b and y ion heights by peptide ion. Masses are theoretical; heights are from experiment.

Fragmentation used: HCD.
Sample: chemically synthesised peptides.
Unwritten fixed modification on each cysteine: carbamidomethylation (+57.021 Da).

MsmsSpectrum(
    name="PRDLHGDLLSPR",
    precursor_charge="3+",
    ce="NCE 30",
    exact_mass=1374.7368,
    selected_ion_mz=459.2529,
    peaks=[(175.119,134,"y1"),(254.161,21,"b2"),(272.172,93,"y2"),(310.169,278,"b5^2"),(338.680,196,"b6^2"),(359.204,247,"y3"),(369.188,288,"b3"),(396.193,999,"b7^2"),(447.743,144,"y8^2"),(452.735,216,"b8^2"),(472.288,453,"y4"),(482.272,216,"b4"),(504.285,93,"y9^2"),(509.277,62,"b9^2"),(552.793,21,"b10^2"),(561.799,21,"y10^2"),(585.372,288,"y5"),(619.331,82,"b5"),(700.399,175,"y6"),(757.420,556,"y7"),(791.379,113,"b7"),(904.464,21,"b8")]
)

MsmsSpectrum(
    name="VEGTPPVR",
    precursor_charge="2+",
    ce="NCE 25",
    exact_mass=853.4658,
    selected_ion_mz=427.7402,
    peaks=[(175.119,20,"y1"),(229.118,450,"b2"),(234.650,70,"y4^2"),(286.140,70,"b3"),(371.240,40,"y3"),(378.206,10,"y7^2"),(387.187,80,"b4"),(468.293,579,"y4"),(569.341,50,"y5"),(626.362,999,"y6"),(755.405,190,"y7")]
)

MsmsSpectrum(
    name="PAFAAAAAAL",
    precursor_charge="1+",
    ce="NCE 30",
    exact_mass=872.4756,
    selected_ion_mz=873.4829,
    peaks=[(169.097,240,"b2"),(203.139,20,"y2"),(316.166,619,"b3"),(387.203,809,"b4"),(458.240,909,"b5"),(529.277,999,"b6"),(600.314,869,"b7"),(671.351,519,"b8"),(742.388,150,"b9")]
)

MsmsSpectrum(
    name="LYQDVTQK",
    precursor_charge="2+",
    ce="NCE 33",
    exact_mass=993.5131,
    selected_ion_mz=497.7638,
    peaks=[(147.113,350,"y1"),(275.171,200,"y2"),(277.155,190,"b2"),(359.690,20,"y6^2"),(376.219,519,"y3"),(441.222,60,"y7^2"),(475.287,260,"y4"),(520.240,20,"b4"),(590.314,679,"y5"),(718.373,999,"y6"),(881.436,480,"y7")]
)

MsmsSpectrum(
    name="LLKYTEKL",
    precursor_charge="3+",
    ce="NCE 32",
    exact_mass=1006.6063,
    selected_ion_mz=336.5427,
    peaks=[(132.102,629,"y1"),(260.197,999,"y2"),(389.239,308,"y3"),(391.226,210,"y6^2"),(447.768,86,"y7^2"),(490.287,358,"y4"),(653.350,691,"y5"),(781.445,284,"y6")]
)

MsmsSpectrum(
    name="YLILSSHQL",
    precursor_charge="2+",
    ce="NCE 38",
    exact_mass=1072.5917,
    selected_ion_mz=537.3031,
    peaks=[(132.102,20,"y1"),(260.160,120,"y2"),(277.155,999,"b2"),(390.239,70,"b3"),(397.219,679,"y3"),(484.251,180,"y4"),(571.283,400,"y5"),(684.367,460,"y6"),(797.452,280,"y7"),(910.536,40,"y8")]
)

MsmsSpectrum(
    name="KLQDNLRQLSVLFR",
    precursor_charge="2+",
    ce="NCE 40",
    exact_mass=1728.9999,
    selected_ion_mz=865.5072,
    peaks=[(175.119,999,"y1"),(242.186,48,"b2"),(322.187,166,"y2"),(370.245,71,"b3"),(435.271,119,"y3"),(485.272,119,"b4"),(534.340,71,"y4"),(555.325,71,"b9^2"),(566.353,71,"y9^2"),(598.841,166,"b10^2"),(621.372,214,"y5"),(623.375,714,"y10^2"),(648.375,71,"b11^2"),(680.888,71,"y11^2"),(704.917,48,"b12^2"),(712.399,71,"b6"),(734.456,190,"y6"),(744.918,48,"y12^2"),(801.460,71,"y13^2"),(862.515,285,"y7"),(868.500,95,"b7"),(1196.675,48,"b10"),(1295.743,48,"b11")]
)

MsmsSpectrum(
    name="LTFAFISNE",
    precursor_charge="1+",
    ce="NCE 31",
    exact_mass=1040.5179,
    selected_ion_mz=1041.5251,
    peaks=[(148.060,40,"y1"),(215.139,180,"b2"),(262.103,200,"y2"),(349.135,230,"y3"),(362.207,380,"b3"),(433.245,999,"b4"),(462.219,90,"y4"),(580.313,639,"b5"),(609.288,60,"y5"),(693.397,110,"b6")]
)